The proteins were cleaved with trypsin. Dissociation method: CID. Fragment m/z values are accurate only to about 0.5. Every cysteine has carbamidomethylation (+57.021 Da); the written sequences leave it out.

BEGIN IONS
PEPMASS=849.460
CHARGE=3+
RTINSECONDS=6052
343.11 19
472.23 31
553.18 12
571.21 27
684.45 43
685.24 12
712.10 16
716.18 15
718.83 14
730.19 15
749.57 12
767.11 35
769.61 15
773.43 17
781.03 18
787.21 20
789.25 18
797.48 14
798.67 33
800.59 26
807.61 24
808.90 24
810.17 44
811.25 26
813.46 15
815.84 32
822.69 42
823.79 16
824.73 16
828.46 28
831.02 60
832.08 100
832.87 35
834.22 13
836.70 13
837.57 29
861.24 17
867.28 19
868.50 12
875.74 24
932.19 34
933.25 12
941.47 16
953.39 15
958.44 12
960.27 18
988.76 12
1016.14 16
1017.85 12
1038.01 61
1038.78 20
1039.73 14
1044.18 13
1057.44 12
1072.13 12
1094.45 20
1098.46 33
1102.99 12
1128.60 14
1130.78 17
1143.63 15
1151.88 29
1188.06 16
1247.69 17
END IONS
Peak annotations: 1038.01 b21++; 831.02 b17-H2O++; 684.45 y6; 932.19 b19++; 1098.46 y10; 472.23 y4; 828.46 b9; 571.21 y5 or b6; 875.74 b18++; 343.11 y3; 1188.06 y23++; 953.39 y18++; 797.48 y7; 988.76 y19++ or b20++; 553.18 b6-H2O or y5-H2O
Proposed sequence: TALVDAASVSSLMTTTEAIIVEVPK
Estimated confidence: 99%
Mods: none
Calculated monoisotopic mass: 2545.3561 Da
Share of listed intensity explained: 30%
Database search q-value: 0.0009
Precursor neutral mass: 2545.358 Da